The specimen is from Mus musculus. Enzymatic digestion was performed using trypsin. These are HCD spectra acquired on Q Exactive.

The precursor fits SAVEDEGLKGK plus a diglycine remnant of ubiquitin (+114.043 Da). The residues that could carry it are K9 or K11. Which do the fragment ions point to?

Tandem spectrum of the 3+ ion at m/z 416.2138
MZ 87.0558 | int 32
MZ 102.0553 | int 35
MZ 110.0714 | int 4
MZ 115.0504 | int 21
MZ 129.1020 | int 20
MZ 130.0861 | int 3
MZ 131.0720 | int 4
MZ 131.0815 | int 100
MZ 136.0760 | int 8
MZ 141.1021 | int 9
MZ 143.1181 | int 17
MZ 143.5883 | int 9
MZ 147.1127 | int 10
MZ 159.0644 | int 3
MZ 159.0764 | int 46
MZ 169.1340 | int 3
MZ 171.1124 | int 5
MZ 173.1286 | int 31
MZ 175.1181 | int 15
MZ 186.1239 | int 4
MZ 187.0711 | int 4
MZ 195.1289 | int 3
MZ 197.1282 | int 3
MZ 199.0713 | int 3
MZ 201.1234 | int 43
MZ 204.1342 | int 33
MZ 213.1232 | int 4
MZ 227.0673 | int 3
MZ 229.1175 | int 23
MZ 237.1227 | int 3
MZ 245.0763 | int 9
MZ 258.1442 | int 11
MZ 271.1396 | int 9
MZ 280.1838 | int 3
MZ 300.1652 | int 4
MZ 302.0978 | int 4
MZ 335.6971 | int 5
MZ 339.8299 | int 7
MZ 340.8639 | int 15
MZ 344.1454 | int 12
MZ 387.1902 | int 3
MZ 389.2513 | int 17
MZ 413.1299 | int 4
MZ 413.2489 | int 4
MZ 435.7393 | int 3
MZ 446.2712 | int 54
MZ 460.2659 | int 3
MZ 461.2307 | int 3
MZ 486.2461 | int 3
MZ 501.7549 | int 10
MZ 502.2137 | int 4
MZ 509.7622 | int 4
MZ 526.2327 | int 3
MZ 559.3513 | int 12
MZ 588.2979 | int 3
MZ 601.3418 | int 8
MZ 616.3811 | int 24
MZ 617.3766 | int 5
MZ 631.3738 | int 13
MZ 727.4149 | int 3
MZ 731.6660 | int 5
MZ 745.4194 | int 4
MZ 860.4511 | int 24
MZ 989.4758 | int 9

Supporting ion data: y1 at 147.1127 and y2 at 204.1342. Fit: K9, not K11. The position is K9, as in SAVEDEGLK(gg)GK.

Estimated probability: 0.99
What each peak is:
y1: 147.1127
y2: 204.1342
y3: 446.2712
y4: 559.3513
y4^2: 280.1838
y5: 616.3811
y6: 745.4194
y7: 860.4511
b2: 159.0764
b3: 258.1442
b4: 387.1902
b5: 502.2137
y1-H2O: 129.1020
y1-NH3: 130.0861
y2-H2O: 186.1239
y6-H2O: 727.4149
y8-H2O^2: 486.2461
a2: 131.0815
internal-AV-CO: 143.1181
internal-AV: 171.1124
internal-EG: 187.0711
internal-VE-CO: 201.1234
internal-ED-H2O: 227.0673
internal-VE: 229.1175
internal-ED: 245.0763
internal-K(gg)G: 300.1652
internal-DEG: 302.0978
internal-VED: 344.1454
internal-GLK(gg): 413.2489
E immonium: 102.0553